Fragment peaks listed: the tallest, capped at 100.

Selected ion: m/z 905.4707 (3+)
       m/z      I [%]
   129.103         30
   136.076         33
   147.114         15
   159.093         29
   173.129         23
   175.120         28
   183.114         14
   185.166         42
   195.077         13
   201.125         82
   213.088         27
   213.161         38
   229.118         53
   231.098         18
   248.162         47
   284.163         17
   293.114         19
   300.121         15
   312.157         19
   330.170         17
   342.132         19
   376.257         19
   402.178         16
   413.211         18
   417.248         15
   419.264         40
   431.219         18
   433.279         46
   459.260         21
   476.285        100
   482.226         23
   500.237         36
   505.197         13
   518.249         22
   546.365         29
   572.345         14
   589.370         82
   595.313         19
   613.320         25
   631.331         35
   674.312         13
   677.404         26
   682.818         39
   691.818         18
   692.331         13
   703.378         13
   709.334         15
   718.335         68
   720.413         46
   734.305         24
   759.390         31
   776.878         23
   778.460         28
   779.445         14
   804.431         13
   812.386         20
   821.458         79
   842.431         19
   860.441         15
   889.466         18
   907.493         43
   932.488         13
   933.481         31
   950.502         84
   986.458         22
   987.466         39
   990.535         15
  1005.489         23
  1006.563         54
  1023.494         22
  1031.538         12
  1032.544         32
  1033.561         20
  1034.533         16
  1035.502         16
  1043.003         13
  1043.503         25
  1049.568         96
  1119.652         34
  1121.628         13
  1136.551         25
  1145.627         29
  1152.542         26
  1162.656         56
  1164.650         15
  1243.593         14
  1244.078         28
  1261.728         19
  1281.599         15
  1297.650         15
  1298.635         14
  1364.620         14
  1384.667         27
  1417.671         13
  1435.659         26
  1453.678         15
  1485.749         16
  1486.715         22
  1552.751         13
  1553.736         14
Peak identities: 476.285 is y4, 1049.568 is y9, 950.502 is y8, 589.370 is y5, 201.125 is b2, 821.458 is y7, 1162.656 is y10, 229.118 is int VE, 248.162 is y2, 720.413 is y6, 185.166 is int VI-CO, 419.264 is y3, 213.161 is int VI, 500.237 is b5-H2O, 631.331 is b6, 136.076 is imm Y, 1032.544 is y9-NH3, 759.390 is b7, 933.481 is y8-NH3, 129.103 is y1-H2O, 1145.627 is y10-NH3, 213.088 is int TE-H2O, 1435.659 is b13-H2O, 1152.542 is b10, 613.320 is b6-H2O, 173.129 is a2, 1005.489 is b9-H2O, 518.249 is b5, 1023.494 is b9, 459.260 is y4-NH3, 312.157 is int ESI-H2O, 1261.728 is y11, 842.431 is b8-H2O, 293.114 is int YE, 231.098 is int TE, 431.219 is b4, 413.211 is b4-H2O, 330.170 is int ESI, 284.163 is b3-H2O, 860.441 is b8, 1453.678 is b13, 1281.599 is b11, 147.114 is y1, 1364.620 is b12-H2O, 572.345 is y5-NH3, 183.114 is b2-H2O, 1552.751 is b14, 703.378 is y6-NH3, 932.488 is y8-H2O, 804.431 is y7-NH3
Proposed sequence: ISTESIQTYEETAVIVETMIGK[+43.0058]TK (confidence 90%)
PTMs: carbamylation on K22; Formula: C117H196N28O43S; Mass error: +6.3 ppm; Matched intensity: 59%; Protein match: Filensin (BFSP1, Q12934); Protein's organism: Homo sapiens; Measured neutral mass: 2713.390 Da; Residues the ladder does not order: I1-S2, T3-E4, T12-A13

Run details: The sample under study is from Homo sapiens. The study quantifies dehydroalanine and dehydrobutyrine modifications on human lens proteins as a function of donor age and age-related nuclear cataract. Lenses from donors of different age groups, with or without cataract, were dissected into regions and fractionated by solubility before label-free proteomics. Experimental condition: material: lens fiber cells; extract: urea-insoluble fraction; lens region: inner nucleus. Proteins were subjected to digestion with trypsin. Instrument: Q Exactive, HCD.